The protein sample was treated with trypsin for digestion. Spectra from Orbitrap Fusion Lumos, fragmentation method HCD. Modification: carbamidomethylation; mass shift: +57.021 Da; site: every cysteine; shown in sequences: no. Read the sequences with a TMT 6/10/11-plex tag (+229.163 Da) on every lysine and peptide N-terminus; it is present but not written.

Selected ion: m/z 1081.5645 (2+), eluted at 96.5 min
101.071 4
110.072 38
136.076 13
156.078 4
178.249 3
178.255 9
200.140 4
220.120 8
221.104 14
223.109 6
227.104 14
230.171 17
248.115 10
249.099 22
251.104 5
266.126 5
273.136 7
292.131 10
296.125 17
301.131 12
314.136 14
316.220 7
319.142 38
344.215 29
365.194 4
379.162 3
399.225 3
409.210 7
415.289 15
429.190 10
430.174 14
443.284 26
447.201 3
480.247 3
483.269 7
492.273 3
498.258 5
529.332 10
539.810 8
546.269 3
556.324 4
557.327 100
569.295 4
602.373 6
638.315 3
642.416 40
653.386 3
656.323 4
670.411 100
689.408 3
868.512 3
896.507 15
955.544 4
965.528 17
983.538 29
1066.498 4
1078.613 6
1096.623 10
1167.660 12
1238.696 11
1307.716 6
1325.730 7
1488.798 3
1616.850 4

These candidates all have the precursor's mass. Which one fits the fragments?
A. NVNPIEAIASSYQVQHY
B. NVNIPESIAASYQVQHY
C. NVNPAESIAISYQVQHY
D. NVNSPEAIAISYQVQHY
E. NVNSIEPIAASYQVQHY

Choice B (NVNIPESIAASYQVQHY). Matched b and y ions stand at 11 for A, 16 for B, 10 for C, 10 for D and 14 for E.

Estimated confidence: 0.99
Peak labels: 101.07 imm Q, 110.07 imm H, 136.08 imm Y, 223.11 int SY-CO, 227.10 int PE, 230.17 tag ion, 251.10 int SY, 266.13 int QH, 292.13 int YQ, 296.13 int PES-H2O, 301.13 y2-H2O, 314.14 int PES, 316.22 a1, 319.14 y2, 344.22 b1, 365.19 int VQH, 379.16 int SYQ, 415.29 a2, 429.19 y3-H2O, 430.17 y3-NH3, 443.28 b2, 447.20 y3, 498.26 int PESIA, 529.33 a3, 546.27 y4, 557.33 b3, 569.30 int PESIAA, 642.42 a4, 653.39 b4-NH3, 670.41 b4, 868.51 a6, 896.51 b6, 955.54 a7, 965.53 b7-H2O, 983.54 b7, 1066.50 y9, 1078.61 b8-H2O, 1096.62 b8, 1167.66 b9, 1238.70 b10, 1307.72 b11-H2O, 1325.73 b11, 1488.80 b12, 1616.85 b13